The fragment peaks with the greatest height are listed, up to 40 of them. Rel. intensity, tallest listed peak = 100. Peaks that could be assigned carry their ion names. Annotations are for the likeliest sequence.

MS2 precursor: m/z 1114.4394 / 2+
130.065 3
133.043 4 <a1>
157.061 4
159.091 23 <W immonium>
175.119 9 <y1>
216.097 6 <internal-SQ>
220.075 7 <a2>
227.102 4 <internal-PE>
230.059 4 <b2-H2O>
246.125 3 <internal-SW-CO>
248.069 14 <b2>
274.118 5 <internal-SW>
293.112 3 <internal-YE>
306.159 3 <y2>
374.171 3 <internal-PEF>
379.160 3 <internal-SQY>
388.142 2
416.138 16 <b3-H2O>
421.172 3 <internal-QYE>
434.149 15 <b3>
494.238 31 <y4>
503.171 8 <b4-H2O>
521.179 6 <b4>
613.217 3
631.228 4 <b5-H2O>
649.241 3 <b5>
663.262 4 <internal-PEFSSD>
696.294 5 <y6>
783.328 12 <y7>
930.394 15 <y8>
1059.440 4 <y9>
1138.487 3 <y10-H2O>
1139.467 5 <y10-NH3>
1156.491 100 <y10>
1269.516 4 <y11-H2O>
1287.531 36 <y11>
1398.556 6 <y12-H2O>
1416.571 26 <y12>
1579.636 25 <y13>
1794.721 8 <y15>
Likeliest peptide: C(cam)SWSQYEMPEFSSDSTMR, probability 99%
Theoretical neutral mass: 2226.8656 Da
Precursor mass error: -0.6 ppm
Explained intensity: 97%
Bonds covered: 14 of 17
Precursor neutral mass: 2226.864 Da

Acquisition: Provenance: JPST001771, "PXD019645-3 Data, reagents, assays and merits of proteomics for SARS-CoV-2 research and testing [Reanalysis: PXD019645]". The study provides deep proteomes of cell line models used in SARS-CoV-2 research (Calu-3, Caco-2, ACE2-transfected A549, Vero E6) and follows proteome changes upon SARS-CoV-2 infection of Vero E6 cells. It also builds spectral libraries for DIA and PRM assays of viral proteins. Sample details: material: cells. The proteins underwent trypsin digestion. MS used: Orbitrap Fusion Lumos.